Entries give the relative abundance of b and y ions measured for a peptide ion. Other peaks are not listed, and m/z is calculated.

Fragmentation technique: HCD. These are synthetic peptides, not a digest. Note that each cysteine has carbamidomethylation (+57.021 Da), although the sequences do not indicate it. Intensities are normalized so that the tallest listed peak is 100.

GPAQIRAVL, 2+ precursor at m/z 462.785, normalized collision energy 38
[
  132.102	9 [y1]
  155.081	56 [b2]
  226.119	14 [b3]
  231.170	2 [y2]
  312.185	3 [b6 2+]
  347.703	1 [b7 2+]
  354.177	4 [b4]
  434.274	3 [y8 2+]
  458.309	24 [y4]
  571.393	42 [y5]
  623.362	10 [b6]
  694.399	10 [b7]
  699.451	52 [y6]
  770.488	100 [y7]
  793.468	2 [b8]
]

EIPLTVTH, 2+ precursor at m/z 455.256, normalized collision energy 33
[
  156.077	100 [y1]
  243.134	13 [b2]
  257.124	30 [y2]
  334.192	29 [y6 2+]
  356.193	13 [y3]
  457.241	30 [y4]
  570.325	15 [y5]
  667.377	25 [y6]
]

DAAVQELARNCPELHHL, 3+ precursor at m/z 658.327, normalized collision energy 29
[
  132.102	8 [y1]
  187.071	72 [b2]
  258.108	100 [b3]
  260.156	3 [y4 2+]
  269.161	49 [y2]
  357.177	20 [b4]
  373.203	3 [y6 2+]
  406.220	13 [y3]
  485.235	1 [b5]
  519.304	6 [y4]
  588.291	8 [y9 2+]
  614.278	5 [b6]
  623.809	19 [y10 2+]
  648.346	1 [y5]
  680.351	19 [y11 2+]
  727.362	2 [b7]
  744.872	44 [y12 2+]
  808.902	85 [y13 2+]
  858.436	45 [y14 2+]
  893.954	26 [y15 2+]
  1019.473	2 [y8]
]

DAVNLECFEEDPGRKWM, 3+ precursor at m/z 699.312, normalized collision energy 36
[
  150.058	4 [y1]
  187.071	68 [b2]
  286.140	21 [b3]
  336.138	7 [y2]
  387.708	25 [y6 2+]
  400.183	8 [b4]
  445.221	2 [y7 2+]
  464.233	4 [y3]
  509.742	1 [y8 2+]
  513.267	4 [b5]
  574.264	3 [y9 2+]
  620.334	1 [y4]
  647.798	5 [y10 2+]
  677.355	3 [y5]
  727.813	10 [y11 2+]
  774.408	100 [y6]
  792.334	9 [y12 2+]
  848.877	6 [y13 2+]
  889.435	6 [y7]
  905.898	6 [y14 2+]
  955.432	1 [y15 2+]
  1018.477	5 [y8]
  1147.520	6 [y9]
  1294.589	2 [y10]
]

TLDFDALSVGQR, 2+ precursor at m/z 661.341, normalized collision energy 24
[
  175.119	3 [y1]
  215.139	42 [b2]
  303.178	4 [y2]
  330.166	38 [b3]
  360.199	27 [y3]
  459.267	15 [y4]
  477.234	7 [b4]
  546.299	55 [y5]
  554.275	3 [y10 2+]
  592.261	10 [b5]
  610.817	2 [y11 2+]
  659.383	32 [y6]
  663.298	10 [b6]
  730.421	30 [y7]
  776.383	8 [b7]
  845.448	47 [y8]
  863.415	4 [b8]
  992.516	36 [y9]
  1107.543	100 [y10]
]

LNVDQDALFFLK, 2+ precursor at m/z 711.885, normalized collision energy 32
[
  147.113	12 [y1]
  228.134	100 [b2]
  260.197	14 [y2]
  327.203	7 [b3]
  407.265	25 [y3]
  442.230	5 [b4]
  554.334	27 [y4]
  667.418	10 [y5]
  738.455	15 [y6]
  756.352	2 [b7]
  853.482	18 [y7]
  981.540	15 [y8]
  1096.567	43 [y9]
  1195.636	23 [y10]
  1309.679	4 [y11]
]

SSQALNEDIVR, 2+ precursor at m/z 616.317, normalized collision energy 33
[
  175.071	12 [b2]
  175.119	27 [y1]
  274.187	12 [y2]
  303.130	21 [b3]
  374.167	38 [b4]
  387.271	22 [y3]
  487.251	3 [b5]
  502.298	22 [y4]
  529.285	2 [y9 2+]
  631.341	26 [y5]
  745.384	100 [y6]
  858.468	87 [y7]
  929.505	95 [y8]
  1057.564	12 [y9]
]

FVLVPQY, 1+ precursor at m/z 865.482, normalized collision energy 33
[
  247.144	59 [b2]
  310.140	12 [y2]
  360.228	48 [b3]
  407.193	100 [y3]
  459.297	1 [b4]
  506.261	5 [y4]
]